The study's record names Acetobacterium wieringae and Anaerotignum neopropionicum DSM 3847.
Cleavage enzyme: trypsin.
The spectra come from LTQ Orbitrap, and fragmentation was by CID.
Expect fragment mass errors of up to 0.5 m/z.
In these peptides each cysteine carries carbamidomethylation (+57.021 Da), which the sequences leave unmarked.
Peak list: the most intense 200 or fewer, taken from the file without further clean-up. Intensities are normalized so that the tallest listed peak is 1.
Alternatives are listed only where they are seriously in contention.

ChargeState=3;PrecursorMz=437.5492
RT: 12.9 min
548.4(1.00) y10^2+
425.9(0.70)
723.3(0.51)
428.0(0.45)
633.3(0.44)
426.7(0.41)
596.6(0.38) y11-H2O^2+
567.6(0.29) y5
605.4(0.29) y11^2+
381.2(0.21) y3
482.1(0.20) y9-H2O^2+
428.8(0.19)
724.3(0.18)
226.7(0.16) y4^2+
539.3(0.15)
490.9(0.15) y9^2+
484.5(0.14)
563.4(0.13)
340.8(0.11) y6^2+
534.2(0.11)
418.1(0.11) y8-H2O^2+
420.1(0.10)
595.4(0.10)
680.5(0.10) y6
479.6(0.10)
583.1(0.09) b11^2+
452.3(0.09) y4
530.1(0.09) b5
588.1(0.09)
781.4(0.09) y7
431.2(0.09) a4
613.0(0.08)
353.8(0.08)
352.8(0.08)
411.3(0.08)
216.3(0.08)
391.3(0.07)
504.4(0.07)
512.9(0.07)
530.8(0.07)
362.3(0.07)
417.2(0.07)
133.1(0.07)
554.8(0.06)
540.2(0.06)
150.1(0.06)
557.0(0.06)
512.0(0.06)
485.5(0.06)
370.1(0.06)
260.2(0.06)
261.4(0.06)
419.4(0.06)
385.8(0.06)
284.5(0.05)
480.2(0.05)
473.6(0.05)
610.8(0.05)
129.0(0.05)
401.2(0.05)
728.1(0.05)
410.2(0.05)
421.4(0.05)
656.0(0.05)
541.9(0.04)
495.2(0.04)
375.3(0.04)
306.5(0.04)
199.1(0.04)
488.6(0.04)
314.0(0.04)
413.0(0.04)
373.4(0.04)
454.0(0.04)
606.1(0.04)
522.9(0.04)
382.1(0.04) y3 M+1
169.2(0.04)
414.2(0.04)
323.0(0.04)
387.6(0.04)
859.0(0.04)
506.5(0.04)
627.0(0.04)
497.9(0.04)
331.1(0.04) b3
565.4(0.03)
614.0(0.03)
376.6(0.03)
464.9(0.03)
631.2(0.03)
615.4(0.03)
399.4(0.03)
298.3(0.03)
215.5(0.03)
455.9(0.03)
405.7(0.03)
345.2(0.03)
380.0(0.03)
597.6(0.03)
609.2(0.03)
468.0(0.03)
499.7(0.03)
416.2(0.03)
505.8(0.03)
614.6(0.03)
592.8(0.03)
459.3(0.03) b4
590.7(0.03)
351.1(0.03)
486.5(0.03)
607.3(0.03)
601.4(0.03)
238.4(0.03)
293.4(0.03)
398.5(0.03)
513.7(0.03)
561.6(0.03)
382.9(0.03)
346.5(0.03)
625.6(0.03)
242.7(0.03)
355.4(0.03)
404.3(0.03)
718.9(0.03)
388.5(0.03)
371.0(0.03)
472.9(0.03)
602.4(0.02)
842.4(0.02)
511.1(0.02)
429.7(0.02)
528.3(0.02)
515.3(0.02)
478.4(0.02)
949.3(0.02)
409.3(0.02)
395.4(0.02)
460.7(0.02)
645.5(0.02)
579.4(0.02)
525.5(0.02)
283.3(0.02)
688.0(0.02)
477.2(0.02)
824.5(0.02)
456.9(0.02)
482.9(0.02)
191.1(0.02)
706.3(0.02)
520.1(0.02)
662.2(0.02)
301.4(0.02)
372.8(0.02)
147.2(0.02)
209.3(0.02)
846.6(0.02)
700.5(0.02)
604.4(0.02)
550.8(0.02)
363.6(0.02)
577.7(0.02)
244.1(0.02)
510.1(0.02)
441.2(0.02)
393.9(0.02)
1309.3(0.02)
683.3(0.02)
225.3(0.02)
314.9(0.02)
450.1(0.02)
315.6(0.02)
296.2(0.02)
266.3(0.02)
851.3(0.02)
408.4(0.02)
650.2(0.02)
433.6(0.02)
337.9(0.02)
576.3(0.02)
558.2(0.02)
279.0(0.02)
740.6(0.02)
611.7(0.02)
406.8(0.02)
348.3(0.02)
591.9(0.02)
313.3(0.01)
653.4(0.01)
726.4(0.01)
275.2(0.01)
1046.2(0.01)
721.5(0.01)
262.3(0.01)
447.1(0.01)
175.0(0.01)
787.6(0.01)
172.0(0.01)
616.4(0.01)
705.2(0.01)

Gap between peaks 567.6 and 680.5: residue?
A difference of 112.9 is observed; it matches leucine or isoleucine (L/I), residue mass 113.1.

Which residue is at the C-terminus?
Lysine, symbol K.

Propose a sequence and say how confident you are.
{"TNDQATLDAPHK": "high"}

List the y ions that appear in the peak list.
y3, y4, y5, y6, y7, y9, y10 and y11.